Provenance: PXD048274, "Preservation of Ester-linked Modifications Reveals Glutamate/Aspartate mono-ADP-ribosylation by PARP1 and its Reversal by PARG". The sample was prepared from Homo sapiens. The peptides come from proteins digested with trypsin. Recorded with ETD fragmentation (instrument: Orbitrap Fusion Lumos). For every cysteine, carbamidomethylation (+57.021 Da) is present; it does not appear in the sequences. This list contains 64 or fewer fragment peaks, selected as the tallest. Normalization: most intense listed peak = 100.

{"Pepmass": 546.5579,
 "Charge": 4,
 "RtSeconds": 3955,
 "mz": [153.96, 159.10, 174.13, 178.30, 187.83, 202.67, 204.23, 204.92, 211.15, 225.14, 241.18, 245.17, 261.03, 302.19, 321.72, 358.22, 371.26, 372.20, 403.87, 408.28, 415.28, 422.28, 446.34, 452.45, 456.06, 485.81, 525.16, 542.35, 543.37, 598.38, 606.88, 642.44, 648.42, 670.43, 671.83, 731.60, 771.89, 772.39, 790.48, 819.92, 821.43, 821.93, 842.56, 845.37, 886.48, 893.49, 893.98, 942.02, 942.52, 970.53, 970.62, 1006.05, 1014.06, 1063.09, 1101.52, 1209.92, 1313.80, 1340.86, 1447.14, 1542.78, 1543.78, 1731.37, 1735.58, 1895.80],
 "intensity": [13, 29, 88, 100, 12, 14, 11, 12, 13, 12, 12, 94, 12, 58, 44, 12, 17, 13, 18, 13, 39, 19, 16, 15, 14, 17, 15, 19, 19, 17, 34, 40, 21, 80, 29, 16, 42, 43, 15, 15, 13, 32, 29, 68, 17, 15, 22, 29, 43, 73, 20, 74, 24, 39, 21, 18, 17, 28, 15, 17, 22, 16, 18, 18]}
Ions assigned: z(1) 159.10 | z(7) 845.37 | z(10) 1101.52 | z(13)++ 671.83 | z(15) 1542.78 | z(15)++ 771.89 | z(16)++ 821.43 | z(18)++ 942.02 | z(19)++ 970.53 | z(20)++ 1006.05 | c(1) 174.13 | c(2) 245.17 | c(3) 302.19 | c(4) 415.28 | c(5) 543.37 | c(6) 642.44 | c(6)++ 321.72 | c(8) 842.56 | c(10) 970.62 | c(10)++ 485.81 | c(11)++ 542.35 | c(14)++ 670.43 | z(15)+H 1543.78 | z(15)++ M+1 772.39 | z(18)++ M+1 942.52
Rank 1: RAGIKVTVAGLAGKDPVQCSR
Confidence: 99%
Elemental formula: C92H163N31O28S; Calculated mass: 2182.2005 Da; Matched intensity: 58%; Order not fixed by the main ion series: T7-V8, A9-G10, A12-K14, D15-S20